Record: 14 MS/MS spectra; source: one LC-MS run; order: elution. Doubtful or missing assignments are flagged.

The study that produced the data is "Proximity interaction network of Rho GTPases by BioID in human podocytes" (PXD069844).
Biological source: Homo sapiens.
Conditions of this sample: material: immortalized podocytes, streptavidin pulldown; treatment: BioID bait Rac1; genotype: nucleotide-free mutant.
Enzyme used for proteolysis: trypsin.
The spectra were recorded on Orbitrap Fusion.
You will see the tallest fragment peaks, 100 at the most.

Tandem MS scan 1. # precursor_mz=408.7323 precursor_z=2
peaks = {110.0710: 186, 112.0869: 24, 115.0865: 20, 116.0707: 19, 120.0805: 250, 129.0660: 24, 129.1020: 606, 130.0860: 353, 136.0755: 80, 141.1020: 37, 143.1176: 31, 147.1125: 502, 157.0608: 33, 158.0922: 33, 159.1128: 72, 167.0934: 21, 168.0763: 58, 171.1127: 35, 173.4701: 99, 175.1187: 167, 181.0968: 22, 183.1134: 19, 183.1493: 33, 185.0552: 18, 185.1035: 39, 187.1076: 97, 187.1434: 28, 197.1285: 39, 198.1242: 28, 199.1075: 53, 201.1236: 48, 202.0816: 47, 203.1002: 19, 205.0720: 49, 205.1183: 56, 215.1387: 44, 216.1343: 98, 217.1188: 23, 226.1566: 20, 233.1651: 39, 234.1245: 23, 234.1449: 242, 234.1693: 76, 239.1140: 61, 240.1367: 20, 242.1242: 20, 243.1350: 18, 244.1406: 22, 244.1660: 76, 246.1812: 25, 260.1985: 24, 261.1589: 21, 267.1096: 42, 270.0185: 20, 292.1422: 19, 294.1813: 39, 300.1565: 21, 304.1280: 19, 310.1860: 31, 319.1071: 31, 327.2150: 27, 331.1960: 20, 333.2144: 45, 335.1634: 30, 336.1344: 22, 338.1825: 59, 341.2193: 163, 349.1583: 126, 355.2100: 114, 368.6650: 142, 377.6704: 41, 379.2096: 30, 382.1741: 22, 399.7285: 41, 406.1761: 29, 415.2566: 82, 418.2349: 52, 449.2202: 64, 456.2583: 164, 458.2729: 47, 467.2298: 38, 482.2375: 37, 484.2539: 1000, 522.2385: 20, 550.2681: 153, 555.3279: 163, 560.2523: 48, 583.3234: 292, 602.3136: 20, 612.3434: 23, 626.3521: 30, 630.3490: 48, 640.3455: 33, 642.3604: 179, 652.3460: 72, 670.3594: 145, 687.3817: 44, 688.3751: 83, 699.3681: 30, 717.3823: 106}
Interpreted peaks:
immonium R-NH3: 112.0869
y1-H2O: 129.1020
y1-NH3: 130.0860
y1: 147.1125
b1: 185.1035
y2-H2O: 216.1343
y2-NH3: 217.1188
y2: 234.1449
b2: 242.1242
int. GLE: 300.1565
a3: 327.2150
y3: 333.2144
b3-NH3: 338.1825
b3: 355.2100
precursor-H2O++: 399.7285
a4: 456.2583
b4-NH3: 467.2298
b4: 484.2539
a5: 555.3279
b5: 583.3234
a6: 642.3604
b6-H2O: 652.3460
b6: 670.3594
Candidates: {"[Formyl]-RGLEVSK": 0.85}
Mass error: -0.1 ppm
Species: Homo sapiens

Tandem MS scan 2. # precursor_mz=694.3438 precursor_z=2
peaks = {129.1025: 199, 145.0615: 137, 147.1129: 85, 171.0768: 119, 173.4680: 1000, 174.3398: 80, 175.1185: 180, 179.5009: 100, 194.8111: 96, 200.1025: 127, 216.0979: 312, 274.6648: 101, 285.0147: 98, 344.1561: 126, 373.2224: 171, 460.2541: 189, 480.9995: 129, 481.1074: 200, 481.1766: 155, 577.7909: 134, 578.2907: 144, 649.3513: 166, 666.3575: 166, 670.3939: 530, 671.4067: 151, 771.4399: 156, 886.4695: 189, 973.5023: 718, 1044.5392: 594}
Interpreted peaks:
b2: 145.0615
y1: 175.1185
int. AQ: 200.1025
b3: 216.0979
b4: 344.1561
y3: 373.2224
y4: 460.2541
y11-H2O++: 577.7909
y11-NH3++: 578.2907
y6: 670.3939
y7: 771.4399
y8: 886.4695
y9: 973.5023
y10: 1044.5392
Candidates: {"SGAQASS[Formyl]TPLSPTR": 0.85}
Mass error: -0.6 ppm
Species: Homo sapiens

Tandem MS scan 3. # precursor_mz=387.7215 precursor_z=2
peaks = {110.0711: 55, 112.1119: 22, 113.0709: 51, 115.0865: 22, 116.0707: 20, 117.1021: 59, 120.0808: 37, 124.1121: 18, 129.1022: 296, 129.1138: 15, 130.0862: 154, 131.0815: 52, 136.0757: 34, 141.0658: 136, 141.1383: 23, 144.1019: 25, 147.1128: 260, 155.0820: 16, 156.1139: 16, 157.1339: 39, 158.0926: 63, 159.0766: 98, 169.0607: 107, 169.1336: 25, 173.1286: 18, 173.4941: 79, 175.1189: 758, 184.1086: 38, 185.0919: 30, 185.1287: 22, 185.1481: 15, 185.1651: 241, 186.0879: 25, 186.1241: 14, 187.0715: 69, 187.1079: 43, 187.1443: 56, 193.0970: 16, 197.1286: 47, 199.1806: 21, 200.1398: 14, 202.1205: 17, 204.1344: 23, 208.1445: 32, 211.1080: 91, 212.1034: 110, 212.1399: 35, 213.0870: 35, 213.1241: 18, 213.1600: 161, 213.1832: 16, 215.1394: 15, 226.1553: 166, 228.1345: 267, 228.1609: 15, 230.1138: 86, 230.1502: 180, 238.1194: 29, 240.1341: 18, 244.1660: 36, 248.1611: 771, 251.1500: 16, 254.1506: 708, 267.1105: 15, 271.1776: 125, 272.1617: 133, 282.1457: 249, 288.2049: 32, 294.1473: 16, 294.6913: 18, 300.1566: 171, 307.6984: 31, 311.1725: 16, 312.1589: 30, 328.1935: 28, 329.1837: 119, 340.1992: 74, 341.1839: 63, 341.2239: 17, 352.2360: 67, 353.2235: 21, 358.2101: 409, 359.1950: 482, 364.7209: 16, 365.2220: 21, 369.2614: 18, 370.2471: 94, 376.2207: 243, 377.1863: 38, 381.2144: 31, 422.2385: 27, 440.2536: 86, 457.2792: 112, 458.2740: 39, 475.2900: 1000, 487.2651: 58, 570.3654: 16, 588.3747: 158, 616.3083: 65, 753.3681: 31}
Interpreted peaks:
y1-H2O: 129.1022
y1-NH3: 130.0862
y1: 147.1128
a2: 159.0766
b2-H2O: 169.0607
int. LV-CO: 185.1651
b2: 187.0715
int. TL-CO: 187.1443
int. TL-H2O: 197.1286
int. VQ-CO: 200.1398
int. QT-CO: 202.1205
int. QT-H2O: 212.1034
int. LV: 213.1600
int. TL: 215.1394
int. VQ: 228.1345
int. QT: 230.1138
y2-H2O: 230.1502
y2: 248.1611
a3: 272.1617
b3-H2O: 282.1457
y5++: 294.6913
b3: 300.1566
int. VQT-H2O: 311.1725
int. VQT: 329.1837
y3-H2O: 358.2101
y3-NH3: 359.1950
y3: 376.2207
b4-H2O: 381.2144
y4-H2O: 457.2792
y4: 475.2900
y5-H2O: 570.3654
y5: 588.3747
Candidates: {"[Formyl]-GTLVQTK": 0.70, "GT[Formyl]LVQTK": 0.15}
Localization is not certain.

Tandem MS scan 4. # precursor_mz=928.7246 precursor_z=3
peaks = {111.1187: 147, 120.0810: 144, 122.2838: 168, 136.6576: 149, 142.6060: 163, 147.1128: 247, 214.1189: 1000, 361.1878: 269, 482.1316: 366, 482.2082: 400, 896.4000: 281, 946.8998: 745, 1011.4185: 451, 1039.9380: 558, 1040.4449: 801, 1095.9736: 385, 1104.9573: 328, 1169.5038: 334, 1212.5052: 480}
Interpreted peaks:
immonium F: 120.0810
y1: 147.1128
b2: 214.1189
b3: 361.1878
y17++: 946.8998
y18++: 1011.4185
y19++: 1039.9380
y19++ isotope: 1040.4449
y22++: 1212.5052
Candidates: {"VNFSEEGETEEDDQDS[Formyl]SHSSVTTVK": 0.05, "VNFSEEGETEEDDQDSS[Formyl]HSSVTTVK": 0.05, "VNFSEEGETEEDDQDSSHS[Formyl]SVTTVK": 0.05, "VNFSEEGETEEDDQDSSHSS[Formyl]VTTVK": 0.05}
Localization is not certain.

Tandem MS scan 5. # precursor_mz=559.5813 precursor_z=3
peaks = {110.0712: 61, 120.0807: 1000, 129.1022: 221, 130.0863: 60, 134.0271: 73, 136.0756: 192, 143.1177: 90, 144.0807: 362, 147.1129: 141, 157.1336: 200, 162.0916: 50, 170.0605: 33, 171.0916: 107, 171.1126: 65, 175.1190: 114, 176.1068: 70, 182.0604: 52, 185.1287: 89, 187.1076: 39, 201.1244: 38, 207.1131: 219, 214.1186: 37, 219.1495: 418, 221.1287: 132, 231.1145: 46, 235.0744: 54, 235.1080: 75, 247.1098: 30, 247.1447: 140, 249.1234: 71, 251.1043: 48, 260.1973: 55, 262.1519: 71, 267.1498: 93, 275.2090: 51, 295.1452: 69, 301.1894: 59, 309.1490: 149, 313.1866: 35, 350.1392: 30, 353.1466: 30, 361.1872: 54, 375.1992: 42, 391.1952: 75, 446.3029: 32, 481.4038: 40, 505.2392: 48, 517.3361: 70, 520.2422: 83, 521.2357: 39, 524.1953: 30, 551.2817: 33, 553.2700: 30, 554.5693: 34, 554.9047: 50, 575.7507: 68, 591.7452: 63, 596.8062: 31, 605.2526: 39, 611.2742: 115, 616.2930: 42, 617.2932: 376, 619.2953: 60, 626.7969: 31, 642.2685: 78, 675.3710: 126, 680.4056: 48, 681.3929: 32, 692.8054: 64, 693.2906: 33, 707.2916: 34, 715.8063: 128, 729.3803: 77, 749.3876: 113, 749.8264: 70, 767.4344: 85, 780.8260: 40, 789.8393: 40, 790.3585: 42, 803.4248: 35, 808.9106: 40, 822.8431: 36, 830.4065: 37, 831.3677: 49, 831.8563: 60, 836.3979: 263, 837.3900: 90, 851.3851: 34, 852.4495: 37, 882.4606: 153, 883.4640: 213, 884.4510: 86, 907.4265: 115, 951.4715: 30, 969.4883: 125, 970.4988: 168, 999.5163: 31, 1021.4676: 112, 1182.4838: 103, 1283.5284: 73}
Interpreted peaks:
immonium F: 120.0807
y1-H2O: 129.1022
y1-NH3: 130.0863
y1: 147.1129
a2: 219.1495
b2: 247.1447
y2: 275.2090
y10++: 591.7452
y11++: 642.2685
y6: 675.3710
y12-NH3++: 707.2916
y12++: 715.8063
y13-NH3++: 780.8260
y8: 907.4265
y9: 1021.4676
y10: 1182.4838
y11: 1283.5284
Candidates: {"VFFTC[Carboxymethyl]NAC[Carboxymethyl]GES[Formyl]VKK": 0.85}
Mass error: -0.1 ppm
Species: Homo sapiens

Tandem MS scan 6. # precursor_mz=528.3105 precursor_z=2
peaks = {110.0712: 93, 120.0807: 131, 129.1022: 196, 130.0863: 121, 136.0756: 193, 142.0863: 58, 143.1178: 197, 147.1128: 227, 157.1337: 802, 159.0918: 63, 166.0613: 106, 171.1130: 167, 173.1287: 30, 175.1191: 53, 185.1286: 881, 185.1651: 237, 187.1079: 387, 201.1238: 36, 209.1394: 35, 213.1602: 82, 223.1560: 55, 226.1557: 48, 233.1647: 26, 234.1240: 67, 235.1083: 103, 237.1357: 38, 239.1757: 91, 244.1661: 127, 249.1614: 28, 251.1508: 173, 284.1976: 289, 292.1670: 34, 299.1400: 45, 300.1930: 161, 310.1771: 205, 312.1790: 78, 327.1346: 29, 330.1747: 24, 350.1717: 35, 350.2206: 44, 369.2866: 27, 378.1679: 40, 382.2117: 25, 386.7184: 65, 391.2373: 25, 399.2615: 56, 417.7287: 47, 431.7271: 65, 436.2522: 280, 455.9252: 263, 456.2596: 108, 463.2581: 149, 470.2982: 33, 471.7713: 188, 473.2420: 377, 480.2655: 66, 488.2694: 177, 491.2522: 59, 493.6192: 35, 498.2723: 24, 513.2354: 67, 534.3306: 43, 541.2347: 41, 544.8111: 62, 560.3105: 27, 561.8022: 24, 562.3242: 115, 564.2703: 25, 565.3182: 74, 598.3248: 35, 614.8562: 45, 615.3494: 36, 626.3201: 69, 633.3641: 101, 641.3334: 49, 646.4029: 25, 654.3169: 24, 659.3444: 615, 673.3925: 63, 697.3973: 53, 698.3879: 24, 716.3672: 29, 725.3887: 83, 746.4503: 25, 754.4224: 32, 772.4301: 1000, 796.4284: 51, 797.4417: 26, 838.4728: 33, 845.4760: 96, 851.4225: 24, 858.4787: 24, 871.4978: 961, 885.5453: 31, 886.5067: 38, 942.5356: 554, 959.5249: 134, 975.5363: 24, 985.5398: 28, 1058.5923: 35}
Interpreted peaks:
y1-H2O: 129.1022
y1-NH3: 130.0863
immonium Y: 136.0756
int. AV-CO: 143.1178
y1: 147.1128
a2: 157.1337
int. AV: 171.1130
b2: 185.1286
int. VL-CO: 185.1651
int. VL: 213.1602
b3: 284.1976
y2-H2O: 292.1670
int. YY-CO: 299.1400
int. LK[Carboxymethyl]: 300.1930
y2: 310.1771
int. YY: 327.1346
y4++: 330.1747
int. K[Carboxymethyl]Y: 350.1717
y5++: 386.7184
int. VLK[Carboxymethyl]: 399.2615
y6++: 436.2522
y7-NH3++: 463.2581
int. AVLK[Carboxymethyl]: 470.2982
y7++: 471.7713
y3: 473.2420
int. K[Carboxymethyl]YY: 513.2354
int. VLK[Carboxymethyl]Y: 562.3242
int. LK[Carboxymethyl]YY: 626.3201
y4-H2O: 641.3334
y4: 659.3444
b6: 746.4503
y5: 772.4301
y6: 871.4978
y7: 942.5356
Candidates: {"LAVLK[Carboxymethyl]YYK": 0.75}

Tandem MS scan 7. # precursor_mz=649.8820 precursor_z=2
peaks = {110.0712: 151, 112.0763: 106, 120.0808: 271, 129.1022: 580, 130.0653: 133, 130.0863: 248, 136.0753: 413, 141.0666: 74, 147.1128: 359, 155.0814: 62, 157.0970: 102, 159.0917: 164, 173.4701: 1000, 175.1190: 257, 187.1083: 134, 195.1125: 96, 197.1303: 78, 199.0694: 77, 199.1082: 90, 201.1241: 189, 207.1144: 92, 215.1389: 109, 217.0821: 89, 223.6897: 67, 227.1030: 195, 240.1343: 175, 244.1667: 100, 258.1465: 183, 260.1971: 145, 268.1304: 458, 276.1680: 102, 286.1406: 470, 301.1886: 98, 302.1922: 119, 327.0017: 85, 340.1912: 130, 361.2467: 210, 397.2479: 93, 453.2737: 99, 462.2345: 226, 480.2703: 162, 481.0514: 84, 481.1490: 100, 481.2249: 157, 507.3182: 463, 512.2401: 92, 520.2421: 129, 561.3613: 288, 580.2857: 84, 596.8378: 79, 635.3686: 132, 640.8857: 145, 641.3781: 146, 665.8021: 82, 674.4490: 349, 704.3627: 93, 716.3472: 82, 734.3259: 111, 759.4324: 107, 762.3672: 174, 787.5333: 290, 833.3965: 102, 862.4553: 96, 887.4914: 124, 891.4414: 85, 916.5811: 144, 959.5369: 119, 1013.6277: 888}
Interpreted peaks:
a1: 129.1022
y1-NH3: 130.0863
y1: 147.1128
b1: 157.0970
int. IT-H2O: 197.1303
int. EP-CO: 199.1082
int. TV: 201.1241
int. IT: 215.1389
int. EP: 227.1030
a2: 258.1465
y2: 260.1971
b2-H2O: 268.1304
b2: 286.1406
y3: 361.2467
int. PEII: 453.2737
y9++: 507.3182
b4: 512.2401
y5: 561.3613
precursor-H2O++: 640.8857
precursor-NH3++: 641.3781
y6: 674.4490
y7: 787.5333
y8: 916.5811
y9: 1013.6277
Candidates: {"[Formyl]-KEPEIITVTLK": 0.75, "K[Formyl]EPEIITVTLK": 0.15}
Localization is not certain.
Species: Homo sapiens

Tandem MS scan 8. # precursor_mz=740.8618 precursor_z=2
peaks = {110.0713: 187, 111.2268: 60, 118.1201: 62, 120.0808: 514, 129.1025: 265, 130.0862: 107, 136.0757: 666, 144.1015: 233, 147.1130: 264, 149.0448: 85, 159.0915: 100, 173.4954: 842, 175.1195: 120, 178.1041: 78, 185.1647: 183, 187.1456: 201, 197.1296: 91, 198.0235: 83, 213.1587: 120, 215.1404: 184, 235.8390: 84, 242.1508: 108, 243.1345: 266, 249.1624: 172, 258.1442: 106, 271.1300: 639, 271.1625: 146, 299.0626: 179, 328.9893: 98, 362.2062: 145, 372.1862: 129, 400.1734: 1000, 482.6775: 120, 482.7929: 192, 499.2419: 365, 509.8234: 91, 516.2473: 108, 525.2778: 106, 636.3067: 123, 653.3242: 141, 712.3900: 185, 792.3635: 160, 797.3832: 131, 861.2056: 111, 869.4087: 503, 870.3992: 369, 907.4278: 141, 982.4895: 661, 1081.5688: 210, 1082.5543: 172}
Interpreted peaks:
y1-H2O: 129.1025
y1-NH3: 130.0862
immonium Y: 136.0757
y1: 147.1130
int. VL-CO: 185.1647
int. VL: 213.1587
a2: 243.1345
y2-NH3: 258.1442
b2: 271.1300
y3: 362.2062
b3: 400.1734
b4: 499.2419
y5-NH3: 636.3067
y5: 653.3242
y7: 869.4087
y8: 982.4895
y9: 1081.5688
Candidates: {"[Formyl]-ELEVLSEQYSQK": 0.90}
Mass error: -0.2 ppm
Species: Homo sapiens

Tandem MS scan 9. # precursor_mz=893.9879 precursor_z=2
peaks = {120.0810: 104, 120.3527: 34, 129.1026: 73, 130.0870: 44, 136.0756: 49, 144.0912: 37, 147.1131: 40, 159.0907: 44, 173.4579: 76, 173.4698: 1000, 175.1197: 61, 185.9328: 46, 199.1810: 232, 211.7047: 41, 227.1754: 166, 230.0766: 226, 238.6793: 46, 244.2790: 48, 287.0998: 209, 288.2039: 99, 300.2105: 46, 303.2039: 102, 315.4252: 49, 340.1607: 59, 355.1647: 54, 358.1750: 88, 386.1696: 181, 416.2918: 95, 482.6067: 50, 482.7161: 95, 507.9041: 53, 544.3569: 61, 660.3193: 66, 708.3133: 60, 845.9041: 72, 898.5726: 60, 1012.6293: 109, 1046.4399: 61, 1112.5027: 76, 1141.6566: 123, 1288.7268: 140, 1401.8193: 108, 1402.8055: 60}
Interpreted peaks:
immonium F: 120.0810
y1-H2O: 129.1026
y1-NH3: 130.0870
y1: 147.1131
b2: 230.0766
b3: 287.0998
y3: 303.2039
a4: 358.1750
b4: 386.1696
y4: 416.2918
y8: 898.5726
y9: 1012.6293
y10: 1141.6566
y11: 1288.7268
y12: 1401.8193
Candidates: {"NN[Deamidated]GVLFENQLLQIGVK": 0.80, "N[Deamidated]NGVLFENQLLQIGVK": 0.20}
Localization is not certain.
Species: Homo sapiens

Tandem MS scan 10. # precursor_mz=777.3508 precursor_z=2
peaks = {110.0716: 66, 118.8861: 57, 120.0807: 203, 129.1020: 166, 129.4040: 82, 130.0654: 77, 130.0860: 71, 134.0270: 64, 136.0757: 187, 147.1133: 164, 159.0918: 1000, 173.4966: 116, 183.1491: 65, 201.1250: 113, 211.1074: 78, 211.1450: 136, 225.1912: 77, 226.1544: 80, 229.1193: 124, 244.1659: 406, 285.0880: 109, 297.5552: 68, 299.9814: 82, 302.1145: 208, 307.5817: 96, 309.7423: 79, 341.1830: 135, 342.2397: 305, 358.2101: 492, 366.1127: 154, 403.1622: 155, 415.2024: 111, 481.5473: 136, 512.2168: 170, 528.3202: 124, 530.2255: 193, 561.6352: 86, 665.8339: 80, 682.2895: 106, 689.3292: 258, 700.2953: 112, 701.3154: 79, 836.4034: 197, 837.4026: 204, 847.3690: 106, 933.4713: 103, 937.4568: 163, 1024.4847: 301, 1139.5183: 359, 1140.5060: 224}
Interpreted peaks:
immonium F: 120.0807
y1-H2O: 129.1020
y1-NH3: 130.0860
y1: 147.1133
immonium W: 159.0918
a2: 201.1250
b2-H2O: 211.1074
y2-H2O: 226.1544
b2: 229.1193
y2: 244.1659
int. WD: 302.1145
y3-NH3: 341.1830
y3: 358.2101
int. TWD: 403.1622
b3: 415.2024
b4-H2O: 512.2168
y5: 528.3202
b4: 530.2255
y6: 689.3292
b6-H2O: 700.2953
y7: 836.4034
y7 isotope: 837.4026
b7-H2O: 847.3690
y8: 937.4568
y9: 1024.4847
y10: 1139.5183
Candidates: {"[Formyl]-VTWDSTFC[Carboxymethyl]AVNPK": 0.85}
Mass error: +0.2 ppm
Species: Homo sapiens

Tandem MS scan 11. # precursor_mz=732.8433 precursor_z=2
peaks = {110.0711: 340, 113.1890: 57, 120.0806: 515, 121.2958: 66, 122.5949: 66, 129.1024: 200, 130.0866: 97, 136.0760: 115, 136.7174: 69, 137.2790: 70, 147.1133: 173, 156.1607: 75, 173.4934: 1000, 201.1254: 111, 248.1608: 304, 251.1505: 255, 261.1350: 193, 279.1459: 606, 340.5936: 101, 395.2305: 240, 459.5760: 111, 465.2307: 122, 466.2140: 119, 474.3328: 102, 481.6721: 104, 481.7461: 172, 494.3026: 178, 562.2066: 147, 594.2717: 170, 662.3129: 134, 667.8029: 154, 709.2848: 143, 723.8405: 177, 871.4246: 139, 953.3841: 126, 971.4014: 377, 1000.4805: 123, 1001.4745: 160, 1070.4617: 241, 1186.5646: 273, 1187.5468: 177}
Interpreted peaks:
immonium H: 110.0711
immonium F: 120.0806
y1-H2O: 129.1024
y1-NH3: 130.0866
y1: 147.1133
y2: 248.1608
a2: 251.1505
b2-H2O: 261.1350
b2: 279.1459
y3: 395.2305
b3: 465.2307
y4: 494.3026
b4: 594.2717
y10++: 662.3129
b5: 709.2848
precursor-H2O++: 723.8405
y7: 871.4246
b7-H2O: 953.3841
b7: 971.4014
y8: 1000.4805
b8: 1070.4617
y9: 1186.5646
Candidates: {"[Formyl]-LHWEDFDVFTK": 0.90}
Mass error: -0.1 ppm
Species: Homo sapiens

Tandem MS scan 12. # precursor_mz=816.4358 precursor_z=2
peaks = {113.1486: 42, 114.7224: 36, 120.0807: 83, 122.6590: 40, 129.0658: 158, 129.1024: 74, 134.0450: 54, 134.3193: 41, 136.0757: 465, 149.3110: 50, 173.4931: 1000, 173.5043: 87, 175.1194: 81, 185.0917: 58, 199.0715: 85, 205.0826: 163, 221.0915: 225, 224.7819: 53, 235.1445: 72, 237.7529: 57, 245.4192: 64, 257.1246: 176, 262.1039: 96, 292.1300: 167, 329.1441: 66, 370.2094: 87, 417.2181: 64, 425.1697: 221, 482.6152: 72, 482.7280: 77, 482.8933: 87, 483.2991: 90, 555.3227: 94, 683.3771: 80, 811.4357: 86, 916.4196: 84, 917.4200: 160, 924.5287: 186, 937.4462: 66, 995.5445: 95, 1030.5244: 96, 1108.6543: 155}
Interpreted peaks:
b2: 129.0658
y1: 134.0450
immonium Y: 136.0757
y2: 205.0826
b3: 257.1246
y3: 262.1039
int. YGA: 292.1300
int. QAE: 329.1441
b4: 370.2094
y4: 425.1697
b5: 483.2991
b8: 811.4357
b9: 924.5287
b11: 1108.6543
Candidates: {"AGQILQAELLAVYGAD": 0.99}
Mass error: +0.3 ppm
Species: Homo sapiens

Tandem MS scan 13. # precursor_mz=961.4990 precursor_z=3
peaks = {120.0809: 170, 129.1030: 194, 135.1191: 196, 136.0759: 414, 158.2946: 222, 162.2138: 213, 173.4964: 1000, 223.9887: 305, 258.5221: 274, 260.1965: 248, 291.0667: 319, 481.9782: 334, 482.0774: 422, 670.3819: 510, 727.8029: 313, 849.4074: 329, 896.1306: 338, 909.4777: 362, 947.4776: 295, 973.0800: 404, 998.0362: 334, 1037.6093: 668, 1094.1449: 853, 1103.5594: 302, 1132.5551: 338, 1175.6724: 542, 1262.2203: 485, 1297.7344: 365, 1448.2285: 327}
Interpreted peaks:
y1-H2O: 129.1030
immonium Y: 136.0759
y2: 260.1965
b2: 291.0667
y6: 670.3819
y17++: 973.0800
y18++: 1037.6093
y19++: 1094.1449
y20++: 1175.6724
Candidates: {"EC[Carboxymethyl]ANGYLELLDHVLLTLQ[Deamidated]KPSPELK": 0.75}

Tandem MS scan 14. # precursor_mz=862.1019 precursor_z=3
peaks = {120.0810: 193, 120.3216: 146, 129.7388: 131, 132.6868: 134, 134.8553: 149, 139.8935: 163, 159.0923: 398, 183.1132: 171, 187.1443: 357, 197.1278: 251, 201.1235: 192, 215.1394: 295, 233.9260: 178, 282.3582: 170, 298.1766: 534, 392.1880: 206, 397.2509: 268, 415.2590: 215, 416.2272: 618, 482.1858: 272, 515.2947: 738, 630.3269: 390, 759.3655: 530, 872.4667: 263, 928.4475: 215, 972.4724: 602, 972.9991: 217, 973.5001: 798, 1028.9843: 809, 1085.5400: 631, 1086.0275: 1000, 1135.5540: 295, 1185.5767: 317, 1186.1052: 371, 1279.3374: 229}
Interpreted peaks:
immonium F: 120.0810
immonium W: 159.0923
int. TV-H2O: 183.1132
a2: 187.1443
b2-H2O: 197.1278
int. TV: 201.1235
b2: 215.1394
b3-H2O: 298.1766
b4-H2O: 397.2509
b4: 415.2590
y4: 416.2272
y5: 515.2947
y6: 630.3269
y7: 759.3655
y16++: 928.4475
y9: 973.5001
y18++: 1028.9843
y19++: 1085.5400
y21++: 1185.5767
Candidates: {"LTTVLNSGFLDEWLTLEDVPSGR with a sodium ion in place of a proton (+21.982 Da); the site is not settled": 0.40}